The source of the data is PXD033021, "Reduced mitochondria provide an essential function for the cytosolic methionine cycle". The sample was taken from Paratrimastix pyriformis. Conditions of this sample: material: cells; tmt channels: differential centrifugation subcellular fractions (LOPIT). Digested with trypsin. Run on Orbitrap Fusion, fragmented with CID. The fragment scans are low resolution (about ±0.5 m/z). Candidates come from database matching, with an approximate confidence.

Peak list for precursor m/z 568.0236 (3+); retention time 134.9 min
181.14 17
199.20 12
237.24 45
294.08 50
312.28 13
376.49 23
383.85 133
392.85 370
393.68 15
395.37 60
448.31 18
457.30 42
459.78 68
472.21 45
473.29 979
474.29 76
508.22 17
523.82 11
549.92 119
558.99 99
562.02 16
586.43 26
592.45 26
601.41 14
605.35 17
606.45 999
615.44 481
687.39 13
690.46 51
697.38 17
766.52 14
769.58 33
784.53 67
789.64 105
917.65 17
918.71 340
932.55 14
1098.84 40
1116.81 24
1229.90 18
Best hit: [+229.1629]-VFTLVEPTLPK[+229.1629]
Probability correct: 0.99
Competing matches: -
PTMs: a TMT 6/10/11-plex tag on the N-terminus and a TMT 6/10/11-plex tag on K11
Precursor mass error: +0.4 ppm
Bonds covered: 6 of 10
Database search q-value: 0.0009
From protein: Narbonolide/10-deoxymethynolide synthase PikA1 (PAPYR_8948, A0ABQ8U9J5)
Position in protein: 13558-13568
Species: Paratrimastix pyriformis
Fragment annotation: 606.45 [b9-H2O++]; 473.29 [y2]; 615.44 [b9++]; 392.85 [y5++]; 918.71 [b6]; 383.85 [y5-H2O++]; 549.92 [b8-H2O++]; 789.64 [b5]; 558.99 [b8++]; 474.29 [y2 isotope]; 459.78 [b6++]; 784.53 [y5]; 395.37 [b5++]; 690.46 [b4]; 294.08 [y3++]; 237.24 [y2++]; 457.30 [y6++]; 1098.84 [b8-H2O]; 586.43 [y3]; 1116.81 [b8]; 376.49 [y1]; 1229.90 [b9]